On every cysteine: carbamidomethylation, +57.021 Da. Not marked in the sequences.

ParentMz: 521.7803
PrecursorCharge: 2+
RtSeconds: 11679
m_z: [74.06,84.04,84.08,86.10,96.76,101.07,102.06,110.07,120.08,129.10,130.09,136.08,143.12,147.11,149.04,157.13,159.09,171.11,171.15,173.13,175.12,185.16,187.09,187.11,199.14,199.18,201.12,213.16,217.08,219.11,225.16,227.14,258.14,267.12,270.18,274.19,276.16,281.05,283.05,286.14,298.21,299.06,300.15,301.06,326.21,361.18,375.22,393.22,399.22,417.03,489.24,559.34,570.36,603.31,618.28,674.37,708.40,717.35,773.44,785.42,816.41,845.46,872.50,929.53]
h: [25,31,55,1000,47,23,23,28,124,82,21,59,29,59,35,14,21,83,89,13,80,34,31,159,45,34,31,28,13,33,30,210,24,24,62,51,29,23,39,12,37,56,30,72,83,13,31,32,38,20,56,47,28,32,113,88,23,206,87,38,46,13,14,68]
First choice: [Acetyl]-ALVVEQADR
Assignment confidence: near certain
Calculated mass: 1041.5455 Da
Intensity explained: 49%
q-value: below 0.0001
Source protein: Dynein light intermediate chain (TRIADDRAFT_52490, B3RIQ6)
Protein positions: 2-10
Order not shown by the fragments: A1-L2, A7-D8
Peak assignments: 84.04: imm. E-H2O, 86.10: imm. L/I, 101.07: imm. Q, 102.06: imm. E, 175.12: y1, 185.16: int. LV-CO, 199.14: a2, 213.16: int. LV, 227.14: b2, 298.21: a3, 326.21: b3, 361.18: y3, 489.24: y4, 618.28: y5, 717.35: y6, 816.41: y7
Another precursor seems to contribute: LGVVDALVEK/2 at m/z 521.81, with 147.11: y1, 171.11: b2, 270.18: b3, 276.16: y2, 375.22: y3, 559.34: y5, 674.37: y6, 773.44: y7, 929.53: y9

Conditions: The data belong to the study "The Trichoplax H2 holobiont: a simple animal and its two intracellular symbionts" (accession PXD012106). The sample was obtained from Trichoplax sp. H2. Conditions of this sample: material: whole animals. Digestion of the proteins employed trypsin. Mass spectrometer Q Exactive, fragmentation HCD.